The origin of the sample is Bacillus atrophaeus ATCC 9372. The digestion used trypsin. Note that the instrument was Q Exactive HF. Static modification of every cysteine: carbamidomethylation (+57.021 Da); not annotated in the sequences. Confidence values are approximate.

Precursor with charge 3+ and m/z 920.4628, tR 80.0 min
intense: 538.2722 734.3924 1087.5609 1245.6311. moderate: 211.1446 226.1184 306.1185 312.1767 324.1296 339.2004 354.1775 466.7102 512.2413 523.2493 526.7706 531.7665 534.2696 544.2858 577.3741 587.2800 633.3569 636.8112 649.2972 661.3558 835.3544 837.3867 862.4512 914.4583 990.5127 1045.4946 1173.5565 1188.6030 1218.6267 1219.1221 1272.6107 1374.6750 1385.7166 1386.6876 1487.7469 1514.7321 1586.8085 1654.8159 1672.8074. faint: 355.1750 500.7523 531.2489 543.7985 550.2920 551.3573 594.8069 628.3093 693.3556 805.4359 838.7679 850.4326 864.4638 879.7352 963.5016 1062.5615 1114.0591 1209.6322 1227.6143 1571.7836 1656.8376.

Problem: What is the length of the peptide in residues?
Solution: Length: 26 residues.

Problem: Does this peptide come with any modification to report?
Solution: No, nothing to report.

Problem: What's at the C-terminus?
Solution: Arginine, i.e. R.

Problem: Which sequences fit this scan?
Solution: GEHPIDGEPLQVIEGTPQGAPVPEHR - very high

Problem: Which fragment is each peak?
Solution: internal PI 211.1446, internal PQ 226.1184, b3-H2O 306.1185, y2 312.1767, b3 324.1296, internal PLQ 339.2004, internal PQGA 354.1775, b9^2+ 466.7102, b10^2+ 523.2493, b5 534.2696, y4 538.2722, y10^2+ 544.2858, internal PLQVI 551.3573, b11^2+ 587.2800, y11^2+ 594.8069, b12-NH3^2+ 628.3093, b12^2+ 636.8112, b6 649.2972, b13^2+ 693.3556, y6 734.3924, y7 805.4359, b8 835.3544, y8 862.4512, p-H2O^3+ 914.4583, y9 990.5127, b10 1045.4946, y10 1087.5609, b11 1173.5565, y11 1188.6030, y23-H2O^2+ 1209.6322, y23^2+ 1218.6267, y23^2+ isotope 1219.1221, y12-H2O 1227.6143, y12 1245.6311, b12 1272.6107, y13 1374.6750, b13 1385.7166, y14 1487.7469, b14 1514.7321, b15 1571.7836, y15 1586.8085, b16-H2O 1654.8159, b16 1672.8074

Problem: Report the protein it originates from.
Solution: Manganese (Mn) catalase (BATR1942_04810, A0ABM5LVJ7), residues 245 to 270.